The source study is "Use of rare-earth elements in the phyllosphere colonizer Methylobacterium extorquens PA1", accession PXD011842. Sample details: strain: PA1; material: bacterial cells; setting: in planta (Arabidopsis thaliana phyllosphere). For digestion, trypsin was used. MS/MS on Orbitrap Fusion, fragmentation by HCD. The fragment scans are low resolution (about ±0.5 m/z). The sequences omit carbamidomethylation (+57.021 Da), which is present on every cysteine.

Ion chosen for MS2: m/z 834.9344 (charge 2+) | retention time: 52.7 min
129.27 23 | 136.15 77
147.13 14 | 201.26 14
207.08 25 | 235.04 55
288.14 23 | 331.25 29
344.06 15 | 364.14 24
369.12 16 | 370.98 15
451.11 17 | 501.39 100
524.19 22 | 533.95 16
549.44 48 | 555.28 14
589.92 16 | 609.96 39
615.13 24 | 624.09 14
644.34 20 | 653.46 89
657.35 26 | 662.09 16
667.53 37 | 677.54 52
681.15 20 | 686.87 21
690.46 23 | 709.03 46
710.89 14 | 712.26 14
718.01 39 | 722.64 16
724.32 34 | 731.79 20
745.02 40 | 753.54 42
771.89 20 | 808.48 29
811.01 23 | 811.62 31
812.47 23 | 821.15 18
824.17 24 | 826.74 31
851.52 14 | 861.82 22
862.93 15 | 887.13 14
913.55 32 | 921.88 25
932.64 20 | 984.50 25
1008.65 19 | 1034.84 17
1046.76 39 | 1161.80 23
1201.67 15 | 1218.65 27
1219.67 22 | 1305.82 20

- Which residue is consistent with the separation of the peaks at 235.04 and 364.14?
  The separation is 129.10, consistent with glutamate (E) at residue mass 129.04.

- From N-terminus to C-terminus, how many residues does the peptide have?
  The peptide has 16 residues.

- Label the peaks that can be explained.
    147.13 y1 +K
  331.25 y3 +AI
  549.44 y5 +AF
  677.54 y6 +K
  861.82 y8 +AL
  932.64 y9 +A
  1046.76 y10 +N
  524.19 y10++
  1161.80 y11 +D
  1218.65 y12 +G
  609.96 y12++
  1305.82 y13 +S
  653.46 y13++
  718.01 y14++ +E
  753.54 y15++ +A
  235.04 b2 +YA
  364.14 b3 +E
  451.11 b4 +S
  808.48 b8
  129.27 y1-H2O
  1201.67 y12-NH3
  207.08 a2
  862.93 y8 isotope
  1219.67 y12 isotope

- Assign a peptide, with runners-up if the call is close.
  1. YAESGDNAALKAFAIK | confident

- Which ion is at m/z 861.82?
  The identity of the m/z 861.82 peak is y8: the last 8 residues (ALKAFAIK), charge 1+.

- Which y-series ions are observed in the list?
  y1, y3, y5, y6, y8, y9, y10, y11, y12, y13, y14 and y15.

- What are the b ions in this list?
  b2, b3, b4 and b8.

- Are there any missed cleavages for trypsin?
  Missed after K11; count 1.